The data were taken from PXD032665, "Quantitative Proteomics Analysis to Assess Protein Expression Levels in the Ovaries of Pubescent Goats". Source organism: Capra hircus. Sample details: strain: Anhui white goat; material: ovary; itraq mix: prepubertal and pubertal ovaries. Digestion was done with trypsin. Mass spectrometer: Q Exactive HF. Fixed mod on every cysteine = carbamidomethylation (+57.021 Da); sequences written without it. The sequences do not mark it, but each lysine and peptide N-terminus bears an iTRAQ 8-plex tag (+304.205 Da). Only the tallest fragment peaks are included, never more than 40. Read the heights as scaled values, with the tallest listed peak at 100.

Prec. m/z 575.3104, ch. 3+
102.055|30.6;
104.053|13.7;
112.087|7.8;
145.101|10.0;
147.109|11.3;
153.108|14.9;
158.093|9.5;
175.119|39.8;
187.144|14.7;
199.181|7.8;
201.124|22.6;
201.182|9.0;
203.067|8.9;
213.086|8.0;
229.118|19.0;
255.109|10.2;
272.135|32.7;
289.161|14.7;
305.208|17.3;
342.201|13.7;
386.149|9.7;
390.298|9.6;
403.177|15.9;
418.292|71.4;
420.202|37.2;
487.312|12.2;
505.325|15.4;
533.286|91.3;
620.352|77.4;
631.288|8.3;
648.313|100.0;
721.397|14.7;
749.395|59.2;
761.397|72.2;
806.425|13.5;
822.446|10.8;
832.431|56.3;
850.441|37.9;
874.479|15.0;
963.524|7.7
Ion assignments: 175.119: y1; 289.161: y2; 420.202: y3; 533.286: y4; 648.313: y5; 761.397: y6; 874.479: y7; 418.292: b1; 505.325: b2; 620.352: b3; 749.395: b4; 850.441: b5; 963.524: b6; 158.093: y1-NH3; 272.135: y2-NH3; 403.177: y3-NH3; 631.288: y5-NH3; 487.312: b2-H2O; 832.431: b5-H2O; 390.298: a1; 721.397: a4; 822.446: a5; 201.124: int(LD-CO); 203.067: int(SD); 229.118: int(LD); 342.201: int(LLD); 102.055: immonium E; 104.053: immonium M; 112.087: immonium R-NH3
Rank 1: LSDETLLDIMNR, probability 99%
Modified residues: only the fixed ones | Chemical formula: C66[13C]7H126N19[15N]O25S | Calculated mass: 1722.9129 Da | Mass error: -2.0 ppm | Bond coverage: 11 of 11 | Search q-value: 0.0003 | Order taken from the database: none